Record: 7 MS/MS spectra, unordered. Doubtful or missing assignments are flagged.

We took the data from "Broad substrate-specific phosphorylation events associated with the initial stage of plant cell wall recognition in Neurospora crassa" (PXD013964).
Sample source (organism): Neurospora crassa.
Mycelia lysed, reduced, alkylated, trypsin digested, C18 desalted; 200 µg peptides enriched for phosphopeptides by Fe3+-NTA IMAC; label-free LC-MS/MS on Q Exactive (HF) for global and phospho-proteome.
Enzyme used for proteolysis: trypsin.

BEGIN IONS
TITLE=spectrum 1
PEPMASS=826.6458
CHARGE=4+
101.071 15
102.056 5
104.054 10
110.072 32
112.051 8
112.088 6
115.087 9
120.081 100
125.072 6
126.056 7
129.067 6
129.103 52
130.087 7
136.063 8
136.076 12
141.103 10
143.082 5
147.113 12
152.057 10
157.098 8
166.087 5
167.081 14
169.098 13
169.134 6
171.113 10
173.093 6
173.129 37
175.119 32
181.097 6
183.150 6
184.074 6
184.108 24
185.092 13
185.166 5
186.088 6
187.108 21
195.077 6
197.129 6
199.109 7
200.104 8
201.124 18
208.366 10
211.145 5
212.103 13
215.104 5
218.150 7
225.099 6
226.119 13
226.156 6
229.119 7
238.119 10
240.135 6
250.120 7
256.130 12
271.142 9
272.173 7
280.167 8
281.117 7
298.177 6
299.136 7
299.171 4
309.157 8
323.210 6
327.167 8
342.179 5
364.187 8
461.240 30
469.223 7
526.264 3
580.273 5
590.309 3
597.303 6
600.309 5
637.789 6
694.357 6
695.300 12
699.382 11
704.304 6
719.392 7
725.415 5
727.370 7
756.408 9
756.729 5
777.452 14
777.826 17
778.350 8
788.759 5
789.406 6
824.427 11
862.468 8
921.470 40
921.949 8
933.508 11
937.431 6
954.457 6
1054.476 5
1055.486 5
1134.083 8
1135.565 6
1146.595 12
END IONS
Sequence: NPPSAAQAAMPSLKPYHTQS[+79.9663]PQPPHMNVAR
Confidence: about even, 60%
Alternative assignments: NPPSAAQAAMPS[+79.9663]LKPYHTQSPQPPHMNVAR [less likely, 15%]; NPPSAAQAAMPSLKPYHT[+79.9663]QSPQPPHMNVAR [less likely, 10%]
From protein: SANT domain-containing protein (NCU10346, V5IN25)
Species: Neurospora crassa
Fragment matches (best match):
| m/z | ion |
|---|---|
| 101.071 | Q immonium |
| 104.054 | M immonium |
| 110.072 | H immonium |
| 112.088 | R-NH3 immonium |
| 136.076 | Y immonium |
| 175.119 | y1 |
| 184.108 | a2 |
| 195.077 | b2-NH3 |
| 212.103 | b2 |
| 238.119 | internal PSA-H2O |
| 256.130 | internal PSA |
| 271.142 | internal AAQ |
| 280.167 | internal PSL-H2O |
| 298.177 | internal PSL |
| 309.157 | b3 |
| 327.167 | internal PSAA |
| 342.179 | internal AAQA |
| 364.187 | y6++ |
| 461.240 | y8++ |
| 526.264 | internal PSAAQA |
| 590.309 | y5 |
| 727.370 | y6 |
| 824.427 | y7 |
| 921.470 | y8 |
| 1134.083 | y20-H3PO4++ |
| 1146.595 | y10 |

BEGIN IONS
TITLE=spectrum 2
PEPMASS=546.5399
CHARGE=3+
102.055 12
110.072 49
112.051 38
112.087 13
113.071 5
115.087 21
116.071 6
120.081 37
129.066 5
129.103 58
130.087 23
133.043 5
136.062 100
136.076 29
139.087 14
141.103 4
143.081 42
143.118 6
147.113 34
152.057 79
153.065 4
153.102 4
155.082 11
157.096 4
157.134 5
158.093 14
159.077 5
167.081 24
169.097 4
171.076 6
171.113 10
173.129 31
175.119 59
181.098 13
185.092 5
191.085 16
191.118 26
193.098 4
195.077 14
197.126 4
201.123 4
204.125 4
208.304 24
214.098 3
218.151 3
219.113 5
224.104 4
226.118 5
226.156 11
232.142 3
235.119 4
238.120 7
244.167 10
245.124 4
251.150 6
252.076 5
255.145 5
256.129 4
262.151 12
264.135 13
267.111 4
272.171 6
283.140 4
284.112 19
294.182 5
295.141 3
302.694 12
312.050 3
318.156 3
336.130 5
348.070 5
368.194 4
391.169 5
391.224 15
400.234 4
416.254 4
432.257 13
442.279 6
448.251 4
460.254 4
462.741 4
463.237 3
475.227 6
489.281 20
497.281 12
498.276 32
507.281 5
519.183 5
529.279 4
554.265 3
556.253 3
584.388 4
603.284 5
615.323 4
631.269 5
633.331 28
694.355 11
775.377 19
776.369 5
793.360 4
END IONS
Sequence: S[+79.9663]MSEHSS[+79.9663]VSGGGLSR
Confidence: less likely, 20%
Alternative assignments: SMSEHS[+79.9663]S[+79.9663]VSGGGLSR [less likely, 15%]; SMS[+79.9663]EHS[+79.9663]SVSGGGLSR [less likely, 15%]; SMS[+79.9663]EHSS[+79.9663]VSGGGLSR [less likely, 15%]
Fragment matches (best match):
| m/z | ion |
|---|---|
| 102.055 | E immonium |
| 110.072 | H immonium |
| 112.087 | R-NH3 immonium |
| 158.093 | y1-NH3 |
| 175.119 | y1 |
| 245.124 | y2-NH3 |
| 262.151 | y2 |
| 432.257 | y4 |
| 489.281 | y5 |
| 615.323 | y7-H2O |
| 633.331 | y7 |

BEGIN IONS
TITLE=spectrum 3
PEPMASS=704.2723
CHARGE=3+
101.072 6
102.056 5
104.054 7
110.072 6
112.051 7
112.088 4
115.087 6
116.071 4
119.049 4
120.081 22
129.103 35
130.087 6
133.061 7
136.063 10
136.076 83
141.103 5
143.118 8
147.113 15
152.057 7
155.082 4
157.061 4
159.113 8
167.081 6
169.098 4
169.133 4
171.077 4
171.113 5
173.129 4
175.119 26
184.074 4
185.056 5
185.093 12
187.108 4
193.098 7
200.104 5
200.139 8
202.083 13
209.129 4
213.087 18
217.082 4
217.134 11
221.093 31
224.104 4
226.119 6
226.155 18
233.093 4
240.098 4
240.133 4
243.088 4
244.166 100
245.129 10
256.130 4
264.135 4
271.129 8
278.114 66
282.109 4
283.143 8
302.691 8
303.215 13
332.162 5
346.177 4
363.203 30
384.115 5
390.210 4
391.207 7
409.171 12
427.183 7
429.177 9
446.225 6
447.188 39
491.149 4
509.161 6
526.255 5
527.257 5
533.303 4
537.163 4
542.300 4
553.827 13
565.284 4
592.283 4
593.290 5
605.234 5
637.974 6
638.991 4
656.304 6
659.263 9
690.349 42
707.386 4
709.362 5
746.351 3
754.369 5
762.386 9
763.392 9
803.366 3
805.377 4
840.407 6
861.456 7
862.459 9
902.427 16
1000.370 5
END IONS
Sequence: YGGLPSDNGS[+79.9663]T[+79.9663]PDPFSDPK
Confidence: about even, 45%
Alternative assignments: YGGLPS[+79.9663]DNGST[+79.9663]PDPFSDPK [less likely, 30%]; YGGLPS[+79.9663]DNGS[+79.9663]TPDPFSDPK [less likely, 25%]
From protein: chitin synthase (chs-5, Q7RVP6)
Species: Neurospora crassa
Fragment matches (best match):
| m/z | ion |
|---|---|
| 120.081 | F immonium |
| 129.103 | y1-H2O |
| 130.087 | y1-NH3 |
| 136.076 | Y immonium |
| 147.113 | y1 |
| 193.098 | a2 |
| 221.093 | b2 |
| 226.155 | y2-H2O |
| 244.166 | y2 |
| 278.114 | b3 |
| 332.162 | internal PFS |
| 446.225 | y4 |
| 447.188 | internal DPFS |
| 593.290 | y5 |
| 690.349 | y6 |
| 805.377 | y7 |
| 902.427 | y8 |

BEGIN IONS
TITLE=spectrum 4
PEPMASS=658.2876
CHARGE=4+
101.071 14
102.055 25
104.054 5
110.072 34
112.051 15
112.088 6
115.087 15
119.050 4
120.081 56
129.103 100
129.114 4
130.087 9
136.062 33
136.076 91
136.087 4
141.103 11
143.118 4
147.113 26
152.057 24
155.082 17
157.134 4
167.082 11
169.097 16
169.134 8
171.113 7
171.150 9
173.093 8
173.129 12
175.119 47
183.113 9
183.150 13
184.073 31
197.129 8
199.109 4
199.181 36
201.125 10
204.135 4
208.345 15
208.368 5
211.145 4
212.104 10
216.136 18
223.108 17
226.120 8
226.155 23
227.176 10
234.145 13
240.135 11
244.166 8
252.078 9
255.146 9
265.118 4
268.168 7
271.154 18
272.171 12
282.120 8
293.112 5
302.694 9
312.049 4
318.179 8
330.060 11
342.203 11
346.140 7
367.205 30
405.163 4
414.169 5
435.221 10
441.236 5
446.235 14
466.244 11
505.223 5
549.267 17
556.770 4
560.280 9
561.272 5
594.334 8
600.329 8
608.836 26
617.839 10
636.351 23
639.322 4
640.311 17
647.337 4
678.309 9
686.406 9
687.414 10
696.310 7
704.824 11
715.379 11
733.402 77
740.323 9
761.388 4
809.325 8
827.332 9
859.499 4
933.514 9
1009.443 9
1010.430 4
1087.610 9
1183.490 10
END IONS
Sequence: SKT[+79.9663]FDLSYEAPKFDNEENSNSK
Confidence: less likely, 30%
Alternative assignments: SKTFDLS[+79.9663]YEAPKFDNEENSNSK [less likely, 30%]; SKTFDLSY[+79.9663]EAPKFDNEENSNSK [less likely, 20%]; S[+79.9663]KTFDLSYEAPKFDNEENSNSK [less likely, 15%]
From protein: Uncharacterized protein (NCU02898, Q7SHK6)
Species: Neurospora crassa
Fragment matches (best match):
| m/z | ion |
|---|---|
| 102.055 | E immonium |
| 120.081 | F immonium |
| 129.103 | y1-H2O |
| 130.087 | y1-NH3 |
| 136.076 | Y immonium |
| 147.113 | y1 |
| 199.109 | b2-NH3 |
| 216.136 | b2 |
| 234.145 | y2 |
| 435.221 | y4 |
| 446.235 | b4-H3PO4 |
| 549.267 | y5 |
| 561.272 | b5-H3PO4 |
| 678.309 | y6 |
| 696.310 | y18+++ |
| 704.824 | y12++ |
| 761.388 | b7-H3PO4 |
| 1183.490 | y10 |

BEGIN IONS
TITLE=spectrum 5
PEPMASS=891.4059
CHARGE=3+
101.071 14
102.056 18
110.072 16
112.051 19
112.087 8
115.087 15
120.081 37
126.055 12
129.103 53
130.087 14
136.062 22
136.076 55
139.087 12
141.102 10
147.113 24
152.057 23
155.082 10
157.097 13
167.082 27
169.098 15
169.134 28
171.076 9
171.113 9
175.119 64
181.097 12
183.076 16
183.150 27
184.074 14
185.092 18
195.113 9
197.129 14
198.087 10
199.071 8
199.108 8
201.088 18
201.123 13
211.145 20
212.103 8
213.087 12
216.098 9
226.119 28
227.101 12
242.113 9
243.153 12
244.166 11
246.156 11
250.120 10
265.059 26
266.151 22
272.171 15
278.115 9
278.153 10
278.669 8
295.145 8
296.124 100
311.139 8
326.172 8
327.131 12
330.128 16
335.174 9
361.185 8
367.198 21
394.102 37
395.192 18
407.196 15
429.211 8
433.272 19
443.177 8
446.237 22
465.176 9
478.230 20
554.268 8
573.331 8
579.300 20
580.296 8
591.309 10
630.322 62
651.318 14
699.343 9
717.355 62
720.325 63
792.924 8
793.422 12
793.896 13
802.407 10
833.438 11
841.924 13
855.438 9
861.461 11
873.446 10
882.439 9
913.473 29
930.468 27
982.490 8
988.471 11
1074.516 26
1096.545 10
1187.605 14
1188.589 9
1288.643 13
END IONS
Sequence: LPPPPDIMPDNYQNS[+79.9663]PVSPSPSSR
Confidence: highly likely, 90%
Bond coverage: 7 of 23
From protein: PX domain-containing protein (NCU04585, Q1K654)
Species: Neurospora crassa
Fragment matches:
| m/z | ion |
|---|---|
| 101.071 | Q immonium |
| 112.087 | R-NH3 immonium |
| 136.076 | Y immonium |
| 175.119 | y1 |
| 183.150 | a2 |
| 211.145 | b2 |
| 326.172 | internal PDI |
| 327.131 | internal PDN |
| 407.196 | internal PPPD |
| 429.211 | y4-NH3 |
| 446.237 | y4 |
| 554.268 | internal PPDIM |
| 630.322 | y6 |
| 651.318 | internal PPPDIM |
| 699.343 | y7-H2O |
| 717.355 | y7 |
| 861.461 | b8 |
| 913.473 | y9 |
| 982.490 | y10-H3PO4 |
| 1096.545 | y11-H3PO4 |

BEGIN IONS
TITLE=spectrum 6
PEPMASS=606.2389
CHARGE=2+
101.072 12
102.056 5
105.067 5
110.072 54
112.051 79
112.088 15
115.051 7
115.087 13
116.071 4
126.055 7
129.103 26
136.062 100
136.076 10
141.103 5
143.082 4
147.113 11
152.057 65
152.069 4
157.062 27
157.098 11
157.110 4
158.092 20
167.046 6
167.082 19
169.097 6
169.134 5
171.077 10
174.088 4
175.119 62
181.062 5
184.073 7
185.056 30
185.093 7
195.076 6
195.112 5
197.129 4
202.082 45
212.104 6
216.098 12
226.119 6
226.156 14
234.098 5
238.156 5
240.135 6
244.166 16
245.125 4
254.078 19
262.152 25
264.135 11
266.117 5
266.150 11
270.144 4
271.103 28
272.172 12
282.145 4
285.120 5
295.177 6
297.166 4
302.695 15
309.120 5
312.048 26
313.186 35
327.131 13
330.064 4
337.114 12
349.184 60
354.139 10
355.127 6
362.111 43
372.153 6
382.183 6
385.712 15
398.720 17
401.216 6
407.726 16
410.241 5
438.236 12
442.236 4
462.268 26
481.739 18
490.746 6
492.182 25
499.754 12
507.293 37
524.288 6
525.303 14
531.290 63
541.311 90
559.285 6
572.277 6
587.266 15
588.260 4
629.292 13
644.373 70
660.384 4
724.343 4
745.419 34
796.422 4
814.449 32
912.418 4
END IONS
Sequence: SNS[+79.9663]TLS[+79.9663]LSSR
Confidence: almost certain, 98%
Bond coverage: 5 of 9
From protein: Cell wall biogenesis protein Mhp1 (NCU04329, Q1K712)
Species: Neurospora crassa
Fragment matches:
| m/z | ion |
|---|---|
| 112.088 | R-NH3 immonium |
| 157.110 | y1-H2O |
| 158.092 | y1-NH3 |
| 174.088 | a2 |
| 175.119 | y1 |
| 184.073 | b2-H2O |
| 185.056 | b2-NH3 |
| 202.082 | b2 |
| 245.125 | y2-NH3 |
| 262.152 | y2 |
| 266.150 | y5-H3PO4++ |
| 271.103 | b3-H3PO4 |
| 349.184 | y3 |
| 372.153 | b4-H3PO4 |
| 462.268 | y4 |
| 531.290 | y5-H3PO4 |
| 644.373 | y6-H3PO4 |
| 724.343 | y6-H2O |
| 745.419 | y7-H3PO4 |
| 912.418 | y8-H3PO4 |

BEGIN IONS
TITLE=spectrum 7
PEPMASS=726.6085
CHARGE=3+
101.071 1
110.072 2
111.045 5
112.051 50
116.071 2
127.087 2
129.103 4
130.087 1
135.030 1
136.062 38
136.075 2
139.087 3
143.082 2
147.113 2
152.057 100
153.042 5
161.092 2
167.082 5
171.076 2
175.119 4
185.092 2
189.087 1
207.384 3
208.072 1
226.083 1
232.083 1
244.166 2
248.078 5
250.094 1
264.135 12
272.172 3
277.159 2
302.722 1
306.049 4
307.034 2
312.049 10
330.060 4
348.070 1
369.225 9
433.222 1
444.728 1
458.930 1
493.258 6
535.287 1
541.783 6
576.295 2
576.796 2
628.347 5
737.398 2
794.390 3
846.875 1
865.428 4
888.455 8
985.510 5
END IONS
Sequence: STTGS[+79.9663]DS[+79.9663]DDTSVASSNHPPR
Confidence: less likely, 20%
Alternative assignments: STT[+79.9663]GS[+79.9663]DSDDTSVASSNHPPR [less likely, 15%]; STT[+79.9663]GSDS[+79.9663]DDTSVASSNHPPR [less likely, 15%]; S[+79.9663]TTGS[+79.9663]DSDDTSVASSNHPPR [less likely, 5%]
Fragment matches (best match):
| m/z | ion |
|---|---|
| 110.072 | H immonium |
| 161.092 | a2 |
| 171.076 | b2-H2O |
| 175.119 | y1 |
| 189.087 | b2 |
| 272.172 | y2 |
| 369.225 | y3 |
| 433.222 | y8++ |
| 576.796 | y11++ |
| 794.390 | y7 |
| 865.428 | y8 |